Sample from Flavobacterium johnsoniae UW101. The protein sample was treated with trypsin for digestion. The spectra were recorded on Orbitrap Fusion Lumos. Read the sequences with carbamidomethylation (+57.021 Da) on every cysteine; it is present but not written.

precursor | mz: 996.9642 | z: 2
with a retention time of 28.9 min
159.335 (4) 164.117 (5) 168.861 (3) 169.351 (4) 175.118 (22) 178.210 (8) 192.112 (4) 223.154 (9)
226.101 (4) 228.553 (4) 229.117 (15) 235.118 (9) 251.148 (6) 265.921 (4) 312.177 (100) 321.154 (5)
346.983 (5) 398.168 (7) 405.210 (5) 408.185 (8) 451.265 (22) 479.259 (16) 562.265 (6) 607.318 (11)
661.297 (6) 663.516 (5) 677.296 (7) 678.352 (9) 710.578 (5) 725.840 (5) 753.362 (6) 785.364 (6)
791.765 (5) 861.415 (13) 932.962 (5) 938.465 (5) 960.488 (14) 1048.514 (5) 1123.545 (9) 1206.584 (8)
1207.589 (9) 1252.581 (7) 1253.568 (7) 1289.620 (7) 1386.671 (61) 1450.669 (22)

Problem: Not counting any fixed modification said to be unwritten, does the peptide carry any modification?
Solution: Yes, modified as follows: oxidation on M6 and oxidation on M7.

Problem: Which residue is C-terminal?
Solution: That is arginine (R).

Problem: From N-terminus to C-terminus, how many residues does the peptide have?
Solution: A total of 16 residues.

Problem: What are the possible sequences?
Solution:
1. VEIHPM[Oxidation]M[Oxidation]YVALSYDHR: very strong, 99%

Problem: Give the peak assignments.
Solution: 175.118 [y1+ +R], 312.177 [y2+ +H], 677.296 [y5+ +SYD], 861.415 [y7+ +AL], 960.488 [y8+ +V], 1123.545 [y9+ +Y], 229.117 [b2+ +VE], 479.259 [b4+ +IH], 1206.584 [y10-CH4SO+], 1252.581 [y10-H2O+], 1450.669 [y12-CH4SO+], 451.265 [a4+], 223.154 [int(IH-CO)], 235.118 [int(HP)], 251.148 [int(IH)], 1207.589 [y10-CH4SO+ 13C]

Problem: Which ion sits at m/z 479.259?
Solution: m/z 479.259 is assigned as b4+, that is, the first 4 residues (VEIH), charge 1+.